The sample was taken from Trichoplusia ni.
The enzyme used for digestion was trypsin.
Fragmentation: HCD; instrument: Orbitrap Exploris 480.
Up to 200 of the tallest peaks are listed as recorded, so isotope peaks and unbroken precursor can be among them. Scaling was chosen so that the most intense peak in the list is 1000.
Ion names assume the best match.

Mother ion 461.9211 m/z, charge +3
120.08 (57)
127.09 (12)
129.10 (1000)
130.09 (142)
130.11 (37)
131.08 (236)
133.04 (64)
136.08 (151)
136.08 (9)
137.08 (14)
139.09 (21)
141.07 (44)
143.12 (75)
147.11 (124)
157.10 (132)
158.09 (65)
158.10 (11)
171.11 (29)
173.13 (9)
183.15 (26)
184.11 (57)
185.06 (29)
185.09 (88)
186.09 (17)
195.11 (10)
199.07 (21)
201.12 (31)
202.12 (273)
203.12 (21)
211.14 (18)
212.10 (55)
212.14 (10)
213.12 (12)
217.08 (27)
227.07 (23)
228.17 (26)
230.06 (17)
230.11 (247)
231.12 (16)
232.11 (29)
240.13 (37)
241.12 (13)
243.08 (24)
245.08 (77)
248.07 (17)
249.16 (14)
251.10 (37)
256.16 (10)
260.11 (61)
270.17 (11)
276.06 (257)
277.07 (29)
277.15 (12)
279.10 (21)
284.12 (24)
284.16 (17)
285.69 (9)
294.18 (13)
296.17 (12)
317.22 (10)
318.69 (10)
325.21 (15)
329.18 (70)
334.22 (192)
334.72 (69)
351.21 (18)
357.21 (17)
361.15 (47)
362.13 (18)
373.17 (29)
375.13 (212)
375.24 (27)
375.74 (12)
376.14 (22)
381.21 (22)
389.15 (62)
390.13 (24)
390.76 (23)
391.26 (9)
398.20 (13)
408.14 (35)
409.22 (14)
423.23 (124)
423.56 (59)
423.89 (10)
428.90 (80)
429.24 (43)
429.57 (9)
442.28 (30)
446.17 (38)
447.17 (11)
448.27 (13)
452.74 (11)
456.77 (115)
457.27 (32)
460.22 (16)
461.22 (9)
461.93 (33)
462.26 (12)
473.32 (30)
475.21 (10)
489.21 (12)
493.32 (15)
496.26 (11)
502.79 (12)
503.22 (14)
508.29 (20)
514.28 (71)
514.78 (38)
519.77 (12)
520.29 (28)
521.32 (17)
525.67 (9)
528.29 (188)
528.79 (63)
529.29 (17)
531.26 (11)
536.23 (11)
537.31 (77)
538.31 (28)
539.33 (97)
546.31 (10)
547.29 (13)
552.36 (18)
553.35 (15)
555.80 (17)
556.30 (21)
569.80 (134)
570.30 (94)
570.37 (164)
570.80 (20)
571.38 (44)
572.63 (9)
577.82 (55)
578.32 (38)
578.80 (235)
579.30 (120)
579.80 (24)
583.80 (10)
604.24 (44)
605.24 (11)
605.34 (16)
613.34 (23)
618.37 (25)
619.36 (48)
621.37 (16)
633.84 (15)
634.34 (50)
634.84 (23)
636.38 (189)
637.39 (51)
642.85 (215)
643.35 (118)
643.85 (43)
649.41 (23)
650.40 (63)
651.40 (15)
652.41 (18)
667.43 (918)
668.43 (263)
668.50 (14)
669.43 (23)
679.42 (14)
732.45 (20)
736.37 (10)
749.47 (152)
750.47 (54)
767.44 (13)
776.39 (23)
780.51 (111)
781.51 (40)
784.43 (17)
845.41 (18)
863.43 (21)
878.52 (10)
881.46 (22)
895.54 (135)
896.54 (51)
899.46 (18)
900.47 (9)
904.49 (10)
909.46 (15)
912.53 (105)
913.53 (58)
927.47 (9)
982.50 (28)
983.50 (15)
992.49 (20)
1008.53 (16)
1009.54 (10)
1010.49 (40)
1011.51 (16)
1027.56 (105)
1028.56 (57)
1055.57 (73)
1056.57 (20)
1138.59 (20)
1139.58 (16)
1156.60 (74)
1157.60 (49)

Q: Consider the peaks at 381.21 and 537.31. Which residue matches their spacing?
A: The spacing of 156.10 matches arginine (R), whose residue mass is 156.10.

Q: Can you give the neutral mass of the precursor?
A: The neutral mass is 1382.741 Da, from (m/z − 1.00728) × 3.

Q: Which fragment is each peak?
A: 147.11 -> y1 | 294.18 -> y2 | 381.21 -> y3 | 537.31 -> y4 | 636.38 -> y5 | 318.69 -> y5++ | 749.47 -> y6 | 375.24 -> y6++ | 912.53 -> y7 | 456.77 -> y7++ | 1027.56 -> y8 | 514.28 -> y8++ | 1156.60 -> y9 | 578.80 -> y9++ | 642.85 -> y10++ | 428.90 -> y10+++ | 228.17 -> b2 | 357.21 -> b3 | 129.10 -> y1-H2O | 130.09 -> y1-NH3 | 277.15 -> y2-NH3 | 520.29 -> y4-NH3 | 618.37 -> y5-H2O | 619.36 -> y5-NH3 | 1138.59 -> y9-H2O | 569.80 -> y9-H2O++ | 633.84 -> y10-H2O++ | 634.34 -> y10-NH3++ | 211.14 -> b2-NH3 | 461.93 -> precursor+++ | 373.17 -> int(KED) | 390.13 -> int(EDY-H2O) | 408.14 -> int(EDY) | 536.23 -> int(KEDY) | 120.08 -> F immonium | 136.08 -> Y immonium | 130.11 -> y1-H2O M+1 | 137.08 -> Y immonium M+1 | 375.74 -> y6++ M+1 | 429.24 -> y10+++ M+1 | 429.57 -> y10+++ M+2 | 457.27 -> y7++ M+1 | 462.26 -> precursor+++ M+1 | 514.78 -> y8++ M+1 | 570.30 -> y9-H2O++ M+1 | 570.80 -> y9-H2O++ M+2 | 579.30 -> y9++ M+1 | 579.80 -> y9++ M+2 | 634.84 -> y10-NH3++ M+1 | 637.39 -> y5 M+1 | 643.35 -> y10++ M+1 | 643.85 -> y10++ M+2 | 750.47 -> y6 M+1 | 913.53 -> y7 M+1 | 1028.56 -> y8 M+1 | 1157.60 -> y9 M+1

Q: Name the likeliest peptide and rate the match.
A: VKEDYLVRSFK
Confidence in the match: highly likely
Runners-up: none